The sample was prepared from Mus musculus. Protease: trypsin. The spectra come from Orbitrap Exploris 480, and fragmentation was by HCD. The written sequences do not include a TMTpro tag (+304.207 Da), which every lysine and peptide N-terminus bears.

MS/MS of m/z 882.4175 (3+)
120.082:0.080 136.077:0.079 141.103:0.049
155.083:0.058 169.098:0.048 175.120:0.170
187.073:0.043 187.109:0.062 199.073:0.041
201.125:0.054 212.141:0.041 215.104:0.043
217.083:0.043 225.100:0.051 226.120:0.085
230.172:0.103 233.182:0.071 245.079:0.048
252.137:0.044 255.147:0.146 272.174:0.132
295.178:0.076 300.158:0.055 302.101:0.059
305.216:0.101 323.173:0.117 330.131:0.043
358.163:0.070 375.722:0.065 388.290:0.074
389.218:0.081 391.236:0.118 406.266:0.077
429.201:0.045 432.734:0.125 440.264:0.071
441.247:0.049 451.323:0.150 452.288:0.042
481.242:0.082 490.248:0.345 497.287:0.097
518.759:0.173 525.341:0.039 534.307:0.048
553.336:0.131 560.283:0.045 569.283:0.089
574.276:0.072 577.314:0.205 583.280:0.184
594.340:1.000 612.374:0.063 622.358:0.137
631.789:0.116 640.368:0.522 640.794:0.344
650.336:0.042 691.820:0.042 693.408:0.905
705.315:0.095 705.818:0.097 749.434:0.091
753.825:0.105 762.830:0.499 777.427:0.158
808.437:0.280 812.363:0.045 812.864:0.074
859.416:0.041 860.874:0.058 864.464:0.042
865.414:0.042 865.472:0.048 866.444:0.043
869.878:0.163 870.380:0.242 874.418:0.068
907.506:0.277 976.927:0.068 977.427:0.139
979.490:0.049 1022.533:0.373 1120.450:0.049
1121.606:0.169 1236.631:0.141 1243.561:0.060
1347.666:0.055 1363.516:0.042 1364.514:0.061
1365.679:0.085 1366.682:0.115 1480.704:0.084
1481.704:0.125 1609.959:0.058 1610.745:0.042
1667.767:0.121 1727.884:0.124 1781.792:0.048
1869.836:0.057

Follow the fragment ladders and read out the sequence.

The precursor appears at m/z 882.4175 with charge 3+; its neutral mass is 2644.231 Da.

y series, C-terminal end first, starting from the mass of water plus a proton (19.018):
y1 175.120: +156.102 = R
y2 272.174: +97.054 = P
y4 440.264: +168.090 = possibly A + P (order not shown)
y5 497.287: +57.023 = G
y6 594.340: +97.053 = P
y7 693.408: +99.068 = V
y8 808.437: +115.029 = D
y9 907.506: +99.069 = V
y10 1022.533: +115.027 = D
y11 1121.606: +99.073 = V
y12 1236.631: +115.025 = D
y13 1365.679: +129.048 = E
y14 1480.704: +115.025 = D
y ion 1781.792: +301.088 = possibly D + W (order not shown)
MH+ minus the last y ion: 863.45 = a gap that this step does not resolve

Beginning at a proton (1.007), read the b ions from the N-terminus:
b1 406.266: +405.259 = T with the terminal +304.21
b2 553.336: +147.070 = F
b3 640.368: +87.032 = S
b4 777.427: +137.059 = H
b5 864.464: +87.037 = S
b6 979.490: +115.026 = D

Given the precursor mass, the b ion at 979.490 and the y ion at 1480.704 break bonds that are 186.05 apart: possibly A + D, or E + G (order not shown)

From these steps alone: TFSHSD[186.05 Da]DEDVDVDVPG[168.090 Da]PR.

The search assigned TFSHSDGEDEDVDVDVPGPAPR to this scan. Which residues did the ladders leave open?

GE weighs 186.064, for the gap of 186.05.
PA weighs 168.090, for the gap of 168.090.
The peptide's calculated mass is 2644.221 Da.

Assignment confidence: high, 99%
Fragment annotation: Imm-F (120.082), int. PA-CO (141.103), int. PG (155.083), int. PA (169.098), y1 (175.120), int. GE (187.073), int. DV-CO (187.109), int. DV (215.104), int. ED-CO (217.083), int. SH (225.100), int. GPA (226.120), int. ED (245.079), int. PGP (252.137), y2-NH3 (255.147), y2 (272.174), int. DGE (302.101), intact tag (305.216), int. PGPA (323.173), int. DVD (330.131), b4²⁺ (389.218), b1 (406.266), int. DVDV (429.201), b5²⁺ (432.734), y4 (440.264), b6-H2O²⁺ (481.242), b6²⁺ (490.248), y5 (497.287), b7²⁺ (518.759), a2 (525.341), b2 (553.336), b8-H2O²⁺ (574.276), y6-NH3 (577.314), b8²⁺ (583.280), y6 (594.340), a3 (612.374), b3-H2O (622.358), b9-H2O²⁺ (631.789), b3 (640.368), b9²⁺ (640.794), y7 (693.408), b10²⁺ (705.315), b10²⁺ M+1 (705.818), a4 (749.434), b11-H2O²⁺ (753.825), b11²⁺ (762.830), b4 (777.427), y8 (808.437), b12²⁺ (812.363), b12²⁺ M+1 (812.864), b13-H2O²⁺ (860.874), b5 (864.464), b13²⁺ (869.878), b13²⁺ M+1 (870.380), y9 (907.506), b15²⁺ (976.927), b15²⁺ M+1 (977.427), b6 (979.490), y10 (1022.533), y11 (1121.606), y12 (1236.631), y13-H2O (1347.666), y13 (1365.679), y13 M+1 (1366.682), y14 (1480.704), y14 M+1 (1481.704), y17 (1781.792)